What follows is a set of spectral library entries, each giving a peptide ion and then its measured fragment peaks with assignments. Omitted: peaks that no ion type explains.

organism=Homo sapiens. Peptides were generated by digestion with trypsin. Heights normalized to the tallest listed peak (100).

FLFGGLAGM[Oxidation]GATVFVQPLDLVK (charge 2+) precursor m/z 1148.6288
474.290 3 y_4
635.346 2 b_6
684.430 29 y_6
688.378 1 b_7-H2O
706.383 2 b_7
745.404 2 b_8-H2O
763.421 2 b_8
794.476 2 y_7-H2O
812.498 12 y_7
831.452 3 y_16^2
887.984 2 y_17^2
910.440 3 b_9
911.561 3 y_8
1038.509 10 b_11
1058.620 13 y_9
1157.716 2 y_10
1238.626 8 b_13
1258.733 6 y_11
1386.806 2 y_13
1387.804 2 y_13 M+1
1484.743 4 b_15
1590.845 9 y_15
1612.820 6 b_16
1661.886 5 y_16
2036.082 4 y_20
2296.242 100 parent
Estimated probability: 0.99